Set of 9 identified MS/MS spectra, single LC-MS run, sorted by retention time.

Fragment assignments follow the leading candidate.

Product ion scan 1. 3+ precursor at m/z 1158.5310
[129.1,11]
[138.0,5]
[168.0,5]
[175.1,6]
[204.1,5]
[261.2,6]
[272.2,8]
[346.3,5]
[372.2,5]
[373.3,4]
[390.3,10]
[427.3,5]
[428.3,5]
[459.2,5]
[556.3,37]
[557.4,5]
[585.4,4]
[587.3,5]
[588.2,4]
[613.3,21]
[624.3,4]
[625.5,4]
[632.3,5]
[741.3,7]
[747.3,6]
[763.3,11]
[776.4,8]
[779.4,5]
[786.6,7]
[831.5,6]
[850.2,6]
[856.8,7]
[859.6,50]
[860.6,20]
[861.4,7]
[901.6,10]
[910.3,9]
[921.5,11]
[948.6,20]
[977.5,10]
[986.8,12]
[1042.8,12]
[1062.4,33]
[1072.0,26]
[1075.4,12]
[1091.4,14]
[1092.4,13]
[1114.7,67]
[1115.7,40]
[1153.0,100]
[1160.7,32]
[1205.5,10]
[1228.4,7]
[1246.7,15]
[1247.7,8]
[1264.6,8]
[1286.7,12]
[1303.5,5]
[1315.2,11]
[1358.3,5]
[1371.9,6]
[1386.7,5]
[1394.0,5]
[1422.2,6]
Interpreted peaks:
204.1 → y2
261.2 → y3
390.3 → y4
1246.7 → y13
831.5 → y16^2
859.6 → y17^2
986.8 → y27^3
632.3 → b5
747.3 → b6
1114.7 → b18^2
1358.3 → b23^2
1072.0 → b28^3
129.1 → y1-H2O
372.2 → y4-H2O
613.3 → y6-H2O
1386.7 → b11-NH3
948.6 → b25^3 or y26^3
1247.7 → y13+i
Possible peptides: {"SNWEDDEQDRQRVPGNWDAPMTSAGLKEGGK": "fairly high"}
PTMs: none | Calculated monoisotopic mass: 3472.5702 Da | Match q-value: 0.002 | From protein: DnaJ homolog subfamily B member 6 (Dnajb6, O54946) | Order taken from the database: S1-E4, E7-P14, N16-D18, A19-S23, A24-K27, G30-K31

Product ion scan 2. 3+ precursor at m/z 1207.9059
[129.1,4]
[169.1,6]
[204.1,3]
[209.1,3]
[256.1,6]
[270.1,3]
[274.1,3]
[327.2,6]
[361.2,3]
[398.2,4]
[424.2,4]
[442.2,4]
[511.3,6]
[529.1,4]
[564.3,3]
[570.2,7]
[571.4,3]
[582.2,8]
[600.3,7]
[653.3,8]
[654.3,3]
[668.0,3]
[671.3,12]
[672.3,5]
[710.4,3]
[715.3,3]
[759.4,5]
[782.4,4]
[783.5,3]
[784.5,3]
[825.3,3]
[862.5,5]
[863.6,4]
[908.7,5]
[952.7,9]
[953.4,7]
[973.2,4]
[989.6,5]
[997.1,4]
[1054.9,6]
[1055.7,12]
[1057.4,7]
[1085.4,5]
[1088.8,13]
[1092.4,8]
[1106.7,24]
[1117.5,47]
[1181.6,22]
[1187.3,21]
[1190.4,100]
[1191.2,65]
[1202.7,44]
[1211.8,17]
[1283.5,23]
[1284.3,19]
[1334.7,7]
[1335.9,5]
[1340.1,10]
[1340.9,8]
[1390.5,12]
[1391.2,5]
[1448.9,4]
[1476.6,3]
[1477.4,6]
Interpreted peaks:
204.1 → y2
759.4 → y7
862.5 → y8
1092.4 → y10
1190.4 → y22^2
1283.5 → y24^2
1340.1 → y25^2
1390.5 → y26^2
274.1 → b3
442.2 → b5
600.3 → b7
671.3 → b8
129.1 → y1-H2O
256.1 → b3-H2O
424.2 → b5-H2O
511.3 → b6-H2O
582.2 → b7-H2O
653.3 → b8-H2O
710.4 → b9-H2O
825.3 → b10-H2O
654.3 → b8-H2O+i
672.3 → b8+i
Possible peptides: {"GDTPASAAGDTLSVPAPAVQHEDTIKTECPNTNEGK": "fairly high"}
PTMs: none | Calculated monoisotopic mass: 3620.6900 Da | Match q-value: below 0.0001 | Order taken from the database: G1-T3, P4-A5, S6-A7, G9-D10, S13-V14, P15-K26, T27-E28, P30-E34, G35-K36

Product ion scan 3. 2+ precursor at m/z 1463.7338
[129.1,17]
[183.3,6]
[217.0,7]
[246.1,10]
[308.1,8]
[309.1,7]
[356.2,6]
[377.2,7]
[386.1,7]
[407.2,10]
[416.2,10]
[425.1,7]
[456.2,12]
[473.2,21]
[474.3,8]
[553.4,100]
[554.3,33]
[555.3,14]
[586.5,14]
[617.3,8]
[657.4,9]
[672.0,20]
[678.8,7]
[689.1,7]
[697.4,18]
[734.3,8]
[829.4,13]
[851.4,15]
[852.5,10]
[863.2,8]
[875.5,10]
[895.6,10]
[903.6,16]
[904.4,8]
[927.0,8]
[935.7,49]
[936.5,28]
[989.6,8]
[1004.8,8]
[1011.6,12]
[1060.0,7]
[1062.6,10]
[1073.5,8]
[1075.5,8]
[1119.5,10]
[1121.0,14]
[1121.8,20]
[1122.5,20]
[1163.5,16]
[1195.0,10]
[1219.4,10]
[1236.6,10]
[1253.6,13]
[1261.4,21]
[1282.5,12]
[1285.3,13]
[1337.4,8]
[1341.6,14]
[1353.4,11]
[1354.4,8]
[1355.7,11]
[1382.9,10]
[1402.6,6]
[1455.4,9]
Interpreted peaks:
473.2 → y5
586.5 → y6
657.4 → y7
697.4 → b7
1011.6 → b10
1282.5 → b13
129.1 → y1-H2O
456.2 → y5-NH3
895.6 → b9-NH3
416.2 → b4 or y4
474.3 → y5+i
Possible peptides: {"KSAEPLANTVLASETEEEGNAQALGPTAK": "fairly high"}
PTMs: none | Calculated monoisotopic mass: 2925.4567 Da | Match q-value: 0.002 | From protein: Treacle protein (Tcof1, O08784) | Order taken from the database: K1-A7, N8-V10, L11-S13, E14-Q22, G25-K29

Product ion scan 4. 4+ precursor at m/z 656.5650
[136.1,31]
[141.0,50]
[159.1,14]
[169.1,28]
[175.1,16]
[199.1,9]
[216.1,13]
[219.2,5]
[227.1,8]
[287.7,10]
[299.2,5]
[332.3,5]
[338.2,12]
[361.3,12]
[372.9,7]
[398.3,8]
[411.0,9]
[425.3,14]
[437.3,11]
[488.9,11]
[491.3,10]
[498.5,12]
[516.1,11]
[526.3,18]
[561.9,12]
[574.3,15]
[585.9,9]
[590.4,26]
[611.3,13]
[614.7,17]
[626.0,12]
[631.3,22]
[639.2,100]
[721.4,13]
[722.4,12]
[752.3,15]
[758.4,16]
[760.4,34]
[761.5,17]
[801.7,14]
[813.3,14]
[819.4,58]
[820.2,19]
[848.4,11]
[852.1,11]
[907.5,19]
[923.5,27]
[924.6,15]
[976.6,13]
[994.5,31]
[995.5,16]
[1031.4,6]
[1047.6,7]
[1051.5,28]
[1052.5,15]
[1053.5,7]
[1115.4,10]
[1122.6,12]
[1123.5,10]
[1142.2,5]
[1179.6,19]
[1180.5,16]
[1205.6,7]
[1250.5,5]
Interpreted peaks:
175.1 → y1
338.2 → y2
437.3 → y3
219.2 → y3^2
574.3 → y4
287.7 → y4^2
721.4 → y5
361.3 → y5^2
907.5 → y7
994.5 → y8
1051.5 → y9
526.3 → y9^2
1122.6 → y10
561.9 → y10^2
1179.6 → y11
590.4 → y11^2
1250.5 → y12
626.0 → y12^2
1115.4 → y21^2
819.4 → y23^3
169.1 → b2
141.0 → a2
136.1 → imm. Y
995.5 → y8+i
1052.5 → y9+i
1123.5 → y10+i
1180.5 → y11+i
Possible peptides: {"APPEFVRDVMGSSAGAGSGEFHVYR": "high"}
PTMs: none | Calculated monoisotopic mass: 2622.2285 Da | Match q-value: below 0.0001 | From protein: PRKR-interacting protein 1 (Prkrip1, Q9CWV6) | Order taken from the database: A1-P2, P3-E4, F5-S13, G19-E20

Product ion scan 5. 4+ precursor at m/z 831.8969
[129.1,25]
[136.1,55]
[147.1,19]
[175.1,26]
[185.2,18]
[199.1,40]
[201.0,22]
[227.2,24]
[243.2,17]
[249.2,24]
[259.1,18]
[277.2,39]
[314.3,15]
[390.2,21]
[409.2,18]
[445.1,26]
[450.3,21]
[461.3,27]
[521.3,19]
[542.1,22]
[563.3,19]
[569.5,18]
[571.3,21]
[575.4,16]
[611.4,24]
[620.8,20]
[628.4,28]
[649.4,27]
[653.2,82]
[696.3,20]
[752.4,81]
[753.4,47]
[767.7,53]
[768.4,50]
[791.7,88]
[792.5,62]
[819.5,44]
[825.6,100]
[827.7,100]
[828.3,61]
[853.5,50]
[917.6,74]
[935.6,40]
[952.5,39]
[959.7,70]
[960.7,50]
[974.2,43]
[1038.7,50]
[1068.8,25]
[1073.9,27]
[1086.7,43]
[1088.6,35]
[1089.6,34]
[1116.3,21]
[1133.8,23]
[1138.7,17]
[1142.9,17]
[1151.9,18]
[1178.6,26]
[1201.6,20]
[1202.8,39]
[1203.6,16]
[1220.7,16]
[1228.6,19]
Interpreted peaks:
147.1 → y1
611.4 → y5
461.3 → y7^2
1178.6 → y9
1220.7 → b10
853.5 → b14^2
569.5 → b14^3
917.6 → b15^2
974.2 → b16^2
1038.7 → b17^2
1073.9 → b18^2
1138.7 → b19^2
1202.8 → b20^2
129.1 → y1-H2O
827.7 → parent-H2O^4
136.1 → imm. Y
Possible peptides: {"QYRGNEGQMRELQDQLEAEQYFSTLYK": "fairly high"}
PTMs: none | Calculated monoisotopic mass: 3323.5517 Da | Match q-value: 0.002 | From protein: Rho-associated protein kinase 1 (Rock1, P70335) | Order taken from the database: Q1-R10, E11-D14, Y21-F22, S23-Y26

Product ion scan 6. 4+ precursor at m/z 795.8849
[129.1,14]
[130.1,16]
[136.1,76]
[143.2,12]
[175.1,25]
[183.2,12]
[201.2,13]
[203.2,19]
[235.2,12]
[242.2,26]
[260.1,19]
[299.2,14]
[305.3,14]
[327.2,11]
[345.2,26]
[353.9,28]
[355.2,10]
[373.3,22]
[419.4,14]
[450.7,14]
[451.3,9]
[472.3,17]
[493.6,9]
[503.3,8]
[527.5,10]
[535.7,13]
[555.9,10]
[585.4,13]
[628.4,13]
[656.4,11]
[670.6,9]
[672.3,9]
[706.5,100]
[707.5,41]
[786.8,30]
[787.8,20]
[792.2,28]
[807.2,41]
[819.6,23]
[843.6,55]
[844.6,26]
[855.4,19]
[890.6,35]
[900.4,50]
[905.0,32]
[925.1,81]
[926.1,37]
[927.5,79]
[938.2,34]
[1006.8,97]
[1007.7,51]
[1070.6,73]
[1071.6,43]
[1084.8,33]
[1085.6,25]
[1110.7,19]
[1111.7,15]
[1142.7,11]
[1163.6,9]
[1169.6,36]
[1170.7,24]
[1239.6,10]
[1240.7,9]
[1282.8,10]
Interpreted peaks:
305.3 → y3
419.4 → y5
927.5 → y9
1163.6 → y11
792.2 → y15^2
843.6 → y16^2
925.1 → y17^2
1006.8 → y18^2
1084.8 → y20^2
201.2 → b2
656.4 → b6
900.4 → b8
450.7 → b8^2
1070.6 → b10
535.7 → b10^2
1169.6 → b11
129.1 → y1-H2O
130.1 → y1-NH3
345.2 → y4-NH3
183.2 → b2-H2O
628.4 → a6
585.4 → b5 or b11^2
136.1 → imm. Y
1071.6 → b10+i
1170.7 → b11+i
Possible peptides: {"ISRVEAEDLGVYYCFQGSHVPYTFGGGTK": "high"}
PTMs: none | Calculated monoisotopic mass: 3179.5022 Da | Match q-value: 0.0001 | Order taken from the database: I1-S2, R3-A6, E7-D8, F15-S18, H19-V20, P21-F24, G27-K29

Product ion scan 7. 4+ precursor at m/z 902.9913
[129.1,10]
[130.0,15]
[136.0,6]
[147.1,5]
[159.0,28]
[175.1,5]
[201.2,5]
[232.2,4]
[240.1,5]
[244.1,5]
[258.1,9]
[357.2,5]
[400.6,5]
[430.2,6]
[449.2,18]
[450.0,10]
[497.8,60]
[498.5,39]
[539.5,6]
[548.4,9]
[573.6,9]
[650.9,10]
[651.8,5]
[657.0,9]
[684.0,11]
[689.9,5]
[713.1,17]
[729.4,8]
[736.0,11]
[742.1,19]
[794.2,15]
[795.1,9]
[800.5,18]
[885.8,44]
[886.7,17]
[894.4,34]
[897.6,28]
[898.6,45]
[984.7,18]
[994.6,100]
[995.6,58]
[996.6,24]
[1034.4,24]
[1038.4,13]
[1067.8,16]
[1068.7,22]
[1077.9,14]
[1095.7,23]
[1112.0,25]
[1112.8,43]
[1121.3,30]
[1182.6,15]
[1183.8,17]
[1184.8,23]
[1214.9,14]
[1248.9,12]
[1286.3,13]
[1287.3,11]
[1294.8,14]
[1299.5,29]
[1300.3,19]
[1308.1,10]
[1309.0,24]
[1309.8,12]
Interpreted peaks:
175.1 → y1
800.5 → y8
897.6 → y9
449.2 → y9^2
994.6 → y10
497.8 → y10^2
1095.7 → y11
548.4 → y11^2
1182.6 → y12
885.8 → b15^2
984.7 → b17^2
657.0 → b17^3
1034.4 → b18^2
689.9 → b18^3
1077.9 → b19^2
1121.3 → b20^2
1308.1 → b23^2
729.4 → b6-NH3
1068.7 → b19-H2O^2
1248.9 → b22-H2O^2
1299.5 → b23-H2O^2
129.1 → a1
258.1 → a2
898.6 → parent-H2O^4
159.0 → imm. W
995.6 → y10+i
Possible peptides: {"RETFVLKDSPVRDLLPTVSSWSTPPPSSLAGLR": "fairly high"}
PTMs: none | Calculated monoisotopic mass: 3607.9362 Da | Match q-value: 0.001 | From protein: Proline/serine-rich coiled-coil protein 1 (Psrc1, Q9D0P7) | Order taken from the database: R1-L15, P16-T17, P26-L32

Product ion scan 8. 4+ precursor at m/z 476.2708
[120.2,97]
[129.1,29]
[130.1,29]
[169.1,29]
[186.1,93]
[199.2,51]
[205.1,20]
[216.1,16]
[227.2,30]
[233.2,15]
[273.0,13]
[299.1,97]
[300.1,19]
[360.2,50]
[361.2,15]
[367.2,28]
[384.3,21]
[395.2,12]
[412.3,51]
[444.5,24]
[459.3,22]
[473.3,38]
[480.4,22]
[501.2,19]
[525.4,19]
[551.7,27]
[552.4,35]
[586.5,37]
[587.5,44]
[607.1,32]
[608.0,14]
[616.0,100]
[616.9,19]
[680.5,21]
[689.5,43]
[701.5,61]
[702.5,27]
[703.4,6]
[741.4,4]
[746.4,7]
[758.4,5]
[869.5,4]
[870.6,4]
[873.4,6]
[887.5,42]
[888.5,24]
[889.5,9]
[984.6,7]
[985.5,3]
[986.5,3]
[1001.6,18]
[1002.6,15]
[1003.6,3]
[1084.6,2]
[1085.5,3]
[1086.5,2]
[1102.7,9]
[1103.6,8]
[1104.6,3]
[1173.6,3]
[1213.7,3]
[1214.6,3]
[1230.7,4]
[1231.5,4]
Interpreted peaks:
360.2 → y3
473.3 → y4
586.5 → y5
701.5 → y6
887.5 → y7
444.5 → y7^2
1001.6 → y8
501.2 → y8^2
1102.7 → y9
551.7 → y9^2
1173.6 → y10
587.5 → y10^2
1230.7 → y11
616.0 → y11^2
689.5 → y12^2
746.4 → y13^2
186.1 → b2
299.1 → b3
412.3 → b4
525.4 → b5
129.1 → y1-H2O
130.1 → y1-NH3
984.6 → y8-NH3
1084.6 → y9-H2O
1085.5 → y9-NH3
1213.7 → y11-NH3
680.5 → y12-H2O^2
169.1 → b2-NH3
395.2 → b4-NH3
384.3 → a4
120.2 → imm. F
361.2 → y3+i
702.5 → y6+i
888.5 → y7+i
985.5 → y8-NH3+i
1086.5 → y9-NH3+i
1103.6 → y9+i
1214.6 → y11-NH3+i
Possible peptides: {"GQLLIFGATNWDLIGRK": "high"}
PTMs: none | Calculated monoisotopic mass: 1901.0523 Da | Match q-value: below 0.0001 | From protein: Protein RCC2 (Rcc2, Q8BK67) | Order taken from the database: G1-Q2, G15-K17

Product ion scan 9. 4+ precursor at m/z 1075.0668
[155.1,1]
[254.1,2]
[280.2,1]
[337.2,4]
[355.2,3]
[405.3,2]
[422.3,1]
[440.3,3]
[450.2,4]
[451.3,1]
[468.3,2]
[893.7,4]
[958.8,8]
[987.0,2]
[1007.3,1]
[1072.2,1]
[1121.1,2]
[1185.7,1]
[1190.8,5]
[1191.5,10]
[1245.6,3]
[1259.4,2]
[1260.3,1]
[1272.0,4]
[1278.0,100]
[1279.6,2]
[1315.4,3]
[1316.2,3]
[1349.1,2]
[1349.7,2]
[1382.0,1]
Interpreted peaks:
1349.7 → y11
1259.4 → y22^2
1190.8 → y31^3
1315.4 → y34^3
1349.1 → y35^3
155.1 → b2
355.2 → b4
468.3 → b5
337.2 → b4-H2O
450.2 → b5-H2O
440.3 → a5
451.3 → b5-H2O+i
Possible peptides: {"GPVTIPYPLFQSHVEDLYVEGLPEGIPFRRPSTYGIPR": "fairly high"}
PTMs: none | Calculated monoisotopic mass: 4296.2372 Da | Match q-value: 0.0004 | From protein: General transcription factor II-I (Gtf2i, Q9ESZ8) | Order taken from the database: G1-P2, P6-Y7, P8-D16, L17-P27, F28-R38

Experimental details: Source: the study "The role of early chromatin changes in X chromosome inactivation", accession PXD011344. Origin (species): Mus musculus. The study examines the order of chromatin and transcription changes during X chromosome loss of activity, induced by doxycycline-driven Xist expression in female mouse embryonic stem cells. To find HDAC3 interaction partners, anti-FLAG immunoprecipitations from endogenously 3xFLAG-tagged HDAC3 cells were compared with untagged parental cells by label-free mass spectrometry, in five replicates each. Conditions of this sample: strain: TX1072 female embryonic stem cell line or derived clone; material: embryonic stem cell nuclear extract; extract: anti-FLAG immunoprecipitation, on-bead digest. The proteins had been digested by trypsin. Instrument: Orbitrap Fusion, HCD. Expect fragment mass errors of up to 0.5 m/z.